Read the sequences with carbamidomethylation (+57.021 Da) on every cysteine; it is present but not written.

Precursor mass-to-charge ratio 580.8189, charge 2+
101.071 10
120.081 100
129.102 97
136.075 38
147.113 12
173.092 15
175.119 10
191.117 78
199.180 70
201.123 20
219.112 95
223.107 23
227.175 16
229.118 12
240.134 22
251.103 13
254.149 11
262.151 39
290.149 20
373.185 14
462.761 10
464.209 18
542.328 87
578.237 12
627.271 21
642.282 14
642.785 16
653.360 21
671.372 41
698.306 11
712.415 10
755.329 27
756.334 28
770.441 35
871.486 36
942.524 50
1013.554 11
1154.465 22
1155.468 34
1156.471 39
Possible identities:
  FAATVEPANLK, 99%
Precursor mass error: -0.4 ppm; Share of listed intensity explained: 60%; Backbone bonds with an ion: 7 of 10; Residues the ladder does not order: P7-L10
Fragment assignments: 120.081 [F immonium] | 129.102 [y1-18] | 147.113 [y1] | 173.092 [int. AT] | 191.117 [a2] | 201.123 [int. TV] | 219.112 [b2] | 229.118 [int. VE] | 290.149 [b3] | 373.185 [b4-18] | 462.761 [y9-18(2+)] | 542.328 [y5] | 653.360 [y6-18] | 671.372 [y6] | 770.441 [y7] | 871.486 [y8] | 942.524 [y9] | 1013.554 [y10]

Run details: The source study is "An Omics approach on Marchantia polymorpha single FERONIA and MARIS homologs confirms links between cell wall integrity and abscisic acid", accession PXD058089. The sample was prepared from Marchantia polymorpha. Experimental condition: run type: fraction series; material: thallus with rhizoids; pooled conditions: Tak-1, Tak-2, Mpfer-1, Mpmri-1; extract: strong cation exchange fractionation; fraction: SCX fraction 6. enzyme=trypsin. The peptide ions were fragmented by HCD; the mass spectrometer was Q Exactive Plus.